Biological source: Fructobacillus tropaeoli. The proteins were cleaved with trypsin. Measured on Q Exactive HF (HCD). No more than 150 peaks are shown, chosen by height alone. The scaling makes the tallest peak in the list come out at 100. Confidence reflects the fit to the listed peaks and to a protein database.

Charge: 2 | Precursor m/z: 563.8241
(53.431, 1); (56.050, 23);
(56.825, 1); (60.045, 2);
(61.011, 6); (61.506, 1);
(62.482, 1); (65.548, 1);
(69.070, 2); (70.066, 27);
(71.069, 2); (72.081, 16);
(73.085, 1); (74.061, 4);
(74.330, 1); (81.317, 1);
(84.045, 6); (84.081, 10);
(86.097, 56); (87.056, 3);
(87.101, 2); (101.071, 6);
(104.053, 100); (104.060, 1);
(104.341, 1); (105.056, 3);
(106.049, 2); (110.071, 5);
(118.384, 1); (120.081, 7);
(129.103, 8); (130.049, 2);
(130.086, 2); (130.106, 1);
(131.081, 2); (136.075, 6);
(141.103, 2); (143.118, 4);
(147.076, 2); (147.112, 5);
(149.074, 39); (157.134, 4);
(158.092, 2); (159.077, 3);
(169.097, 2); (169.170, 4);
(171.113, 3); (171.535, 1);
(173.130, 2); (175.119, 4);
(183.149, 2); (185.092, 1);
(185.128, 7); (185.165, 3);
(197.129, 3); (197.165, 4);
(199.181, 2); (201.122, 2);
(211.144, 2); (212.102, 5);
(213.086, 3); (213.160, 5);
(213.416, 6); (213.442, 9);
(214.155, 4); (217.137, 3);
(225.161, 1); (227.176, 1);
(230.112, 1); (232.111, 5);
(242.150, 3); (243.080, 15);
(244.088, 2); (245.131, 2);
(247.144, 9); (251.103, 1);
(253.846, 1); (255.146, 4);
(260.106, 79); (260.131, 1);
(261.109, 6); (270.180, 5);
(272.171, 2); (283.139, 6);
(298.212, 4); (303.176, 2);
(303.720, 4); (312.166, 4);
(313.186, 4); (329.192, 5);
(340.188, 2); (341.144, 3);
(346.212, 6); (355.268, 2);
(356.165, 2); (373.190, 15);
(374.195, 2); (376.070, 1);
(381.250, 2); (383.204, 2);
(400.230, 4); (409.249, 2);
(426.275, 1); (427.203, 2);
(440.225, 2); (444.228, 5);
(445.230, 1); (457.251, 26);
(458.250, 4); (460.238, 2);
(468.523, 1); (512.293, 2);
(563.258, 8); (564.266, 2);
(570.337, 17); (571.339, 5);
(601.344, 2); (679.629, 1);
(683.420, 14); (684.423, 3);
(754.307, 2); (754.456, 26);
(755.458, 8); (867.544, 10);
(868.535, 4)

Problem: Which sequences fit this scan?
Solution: MQIALIGAGPR
How sure: 0.99

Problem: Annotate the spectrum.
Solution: y1 +R at 175.119, y2 +P at 272.171, y3 +G at 329.192, y4 +A at 400.230, y5 +G at 457.251, y6 +I at 570.337, y7 +L at 683.420, y8 +A at 754.456, y9 +I at 867.544, b2 +MQ at 260.106, b3 +I at 373.190, b4 +A at 444.228, y1-NH3 at 158.092, y2-NH3 at 255.146, y3-NH3 at 312.166, y4-NH3 at 383.204, y5-NH3 at 440.225, b2-NH3 at 243.080, b3-NH3 at 356.165, b4-NH3 at 427.203, a2 at 232.111, int IG-CO at 143.118, int IA-CO at 157.134, int IG at 171.113, int IA at 185.128, int LI-CO at 199.181, int QI-CO at 214.155, int LI at 227.176, int QI at 242.150, int GAGP at 283.139, int IAL at 298.212, int QIA at 313.186, immonium P at 70.066, immonium Q-NH3 at 84.045, immonium L/I at 86.097, immonium Q at 101.071, immonium M at 104.053, immonium P 13C at 71.069, immonium L/I 13C at 87.101, immonium M 13C at 105.056, b2 13C at 261.109, b3 13C at 374.195, b4 13C at 445.230, y6 13C at 571.339, y7 13C at 684.423, y8 13C at 755.458

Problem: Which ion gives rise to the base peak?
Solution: m/z 104.053 = immonium M; the immonium ion of methionine.

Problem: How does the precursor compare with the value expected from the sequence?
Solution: Taking 563.8237 as the calculated m/z, the error equals +0.7 ppm.

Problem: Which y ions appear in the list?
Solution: y1, y2, y3, y4, y5, y6, y7, y8 and y9.

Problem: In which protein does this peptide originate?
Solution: Uncharacterized NAD(P)/FAD-binding protein YdhS (YdhS) (R53137_KAKDMLNK_00997, A0ABN9YTP5), residues 1 to 11; it is shared, with other genes numbering 1.